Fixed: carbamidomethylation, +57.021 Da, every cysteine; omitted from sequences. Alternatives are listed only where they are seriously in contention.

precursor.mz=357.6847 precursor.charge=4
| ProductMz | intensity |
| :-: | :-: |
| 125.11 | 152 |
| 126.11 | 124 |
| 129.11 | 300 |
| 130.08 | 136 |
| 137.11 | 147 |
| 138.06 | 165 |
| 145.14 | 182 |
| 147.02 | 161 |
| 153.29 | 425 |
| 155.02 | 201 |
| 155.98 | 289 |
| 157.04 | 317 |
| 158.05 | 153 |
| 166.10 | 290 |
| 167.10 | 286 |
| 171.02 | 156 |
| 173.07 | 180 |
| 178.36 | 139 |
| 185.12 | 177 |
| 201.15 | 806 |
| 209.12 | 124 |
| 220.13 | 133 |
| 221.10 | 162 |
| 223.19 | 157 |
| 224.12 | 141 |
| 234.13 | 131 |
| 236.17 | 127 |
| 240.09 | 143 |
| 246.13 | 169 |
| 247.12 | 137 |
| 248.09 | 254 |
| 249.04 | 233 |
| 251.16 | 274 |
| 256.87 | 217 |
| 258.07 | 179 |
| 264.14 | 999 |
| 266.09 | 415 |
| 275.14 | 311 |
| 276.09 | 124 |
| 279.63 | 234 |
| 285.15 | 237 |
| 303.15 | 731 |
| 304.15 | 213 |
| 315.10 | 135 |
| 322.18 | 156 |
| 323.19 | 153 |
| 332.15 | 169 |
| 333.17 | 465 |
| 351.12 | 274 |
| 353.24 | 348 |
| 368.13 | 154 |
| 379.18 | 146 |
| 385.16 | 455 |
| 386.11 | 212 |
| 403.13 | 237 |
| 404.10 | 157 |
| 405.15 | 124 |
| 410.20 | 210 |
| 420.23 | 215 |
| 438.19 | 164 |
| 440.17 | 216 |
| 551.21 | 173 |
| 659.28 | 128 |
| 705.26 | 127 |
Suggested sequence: R[Label:13C(6)15N(4)]PSSTALHQHHF [99%]
Theoretical neutral mass: 1426.7093 Da; Matched intensity: 28%; Backbone bonds with an ion: 7 of 11; Neutral mass: 1426.710 Da; Residues whose order the peaks leave open: R1-P2, T5-L7, H8-Q9
Fragment annotation: b2+ 264.14, y2+ 303.15, b3-H2O+ 333.17, y1+ 166.10, b3+ 351.12, y3+ 440.17, b4-H2O+ 420.23, a4+ or y6++ 410.20, y4-NH3+ 551.21, b2-H2O+ 246.13, b4+ 438.19, y5+ 705.26, a2+ 236.17

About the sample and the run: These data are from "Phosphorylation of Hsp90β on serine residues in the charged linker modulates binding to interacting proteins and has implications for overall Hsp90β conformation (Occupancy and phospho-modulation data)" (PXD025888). The sample derives from Homo sapiens. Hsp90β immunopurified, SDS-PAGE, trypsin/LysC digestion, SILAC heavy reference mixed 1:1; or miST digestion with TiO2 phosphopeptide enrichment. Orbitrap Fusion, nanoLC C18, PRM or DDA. Instrument: Orbitrap Fusion. Fragment tolerance: 0.5 m/z.